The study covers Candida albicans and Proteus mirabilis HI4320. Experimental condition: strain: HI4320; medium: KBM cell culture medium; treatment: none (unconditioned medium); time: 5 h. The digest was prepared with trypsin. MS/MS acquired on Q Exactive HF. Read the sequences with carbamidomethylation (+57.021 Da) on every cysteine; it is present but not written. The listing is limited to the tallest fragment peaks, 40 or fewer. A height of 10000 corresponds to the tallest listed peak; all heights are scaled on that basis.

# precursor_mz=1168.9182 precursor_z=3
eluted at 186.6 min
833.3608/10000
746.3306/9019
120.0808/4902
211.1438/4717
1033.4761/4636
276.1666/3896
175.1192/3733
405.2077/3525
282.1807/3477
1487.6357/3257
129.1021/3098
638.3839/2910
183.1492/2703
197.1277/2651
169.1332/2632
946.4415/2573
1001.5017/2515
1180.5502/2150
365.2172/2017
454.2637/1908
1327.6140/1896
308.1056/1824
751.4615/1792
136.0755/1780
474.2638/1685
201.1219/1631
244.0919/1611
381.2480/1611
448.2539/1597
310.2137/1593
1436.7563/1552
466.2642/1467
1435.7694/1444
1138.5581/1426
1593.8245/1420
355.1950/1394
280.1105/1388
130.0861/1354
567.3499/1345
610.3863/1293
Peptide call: SGLPVLALNEVDNIPLATTVCFFSLSPEDETR - near certain
Elemental formula: C155H246N38O52S; Monoisotopic mass: 3503.7494 Da; Precursor error: -4.7 ppm; Matched intensity: 81%; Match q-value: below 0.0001; Source protein: Lipoprotein (PMI3692, B4EXP2); Residues: 323-354; Species: Proteus mirabilis; Measured neutral mass: 3503.733 Da
Fragment assignments: y1 +R (175.1192) | y2 +T (276.1666) | y3 +E (405.2077) | y6 +PED (746.3306) | y7 +S (833.3608) | y8 +L (946.4415) | y9 +S (1033.4761) | y10 +F (1180.5502) | y11 +F (1327.6140) | y12 +C (1487.6357) | b4 (355.1950) | b5 +V (454.2637) | b6 +L (567.3499) | b7 +A (638.3839) | b8 +L (751.4615) | b14 (1435.7694) | a7 (610.3863) | internal-PV-CO (169.1332) | internal-LP-CO (183.1492) | internal-PV (197.1277) | internal-TV (201.1219) | internal-LP (211.1438) | internal-NE (244.0919) | internal-CF-CO (280.1105) | internal-PLA (282.1807) | internal-CF (308.1056) | internal-LPV (310.2137) | internal-PVLA (381.2480) | immonium F (120.0808)